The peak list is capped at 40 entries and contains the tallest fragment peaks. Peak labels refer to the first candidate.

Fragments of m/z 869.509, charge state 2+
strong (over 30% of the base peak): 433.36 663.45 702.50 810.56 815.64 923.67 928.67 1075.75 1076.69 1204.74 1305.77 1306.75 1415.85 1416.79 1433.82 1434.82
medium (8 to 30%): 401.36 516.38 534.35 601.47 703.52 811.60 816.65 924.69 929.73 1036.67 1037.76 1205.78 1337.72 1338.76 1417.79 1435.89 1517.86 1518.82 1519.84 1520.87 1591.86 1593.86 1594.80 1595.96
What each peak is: 401.36 is y3; 433.36 is b1; 516.38 is b2-H2O; 534.35 is b2; 601.47 is y5; 663.45 is b3; 702.50 is y6; 703.52 is y6 isotope; 810.56 is b4; 811.60 is b4 isotope; 815.64 is y7; 816.65 is y7 isotope; 923.67 is b5; 924.69 is b5 isotope; 928.67 is y8; 929.73 is y8 isotope; 1036.67 is b6; 1037.76 is b6 isotope; 1075.75 is y9; 1076.69 is y9 isotope; 1204.74 is y10; 1205.78 is y10 isotope; 1305.77 is y11; 1306.75 is y11 isotope; 1337.72 is b9; 1338.76 is b9 isotope; 1433.82 is b10-NH3; 1434.82 is b10-NH3 isotope
Proposed sequence: [+304.2054]-QTEFIITAEILR
Conf.: confident, 99%
Theoretical neutral mass: 1736.9979 Da
Matched intensity: 82%
Backbone bonds with an ion: 8 of 11
Source protein: Tuberin (Tsc2, P49816)
Position in protein: 35-46
Measured neutral mass: 1737.003 Da
Order not fixed by the main ion series: A8-E9, I10-R12

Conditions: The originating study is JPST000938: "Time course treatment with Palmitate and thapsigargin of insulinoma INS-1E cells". Organism of origin: Rattus rattus. Sample details: material: INS-1E insulinoma cells; strain: INS-1E. Proteins were proteolysed with trypsin. Mass spectrometer: LTQ Orbitrap Velos. Fragmentation method: CID. Low-resolution MS/MS; allow 0.5 m/z on fragment masses.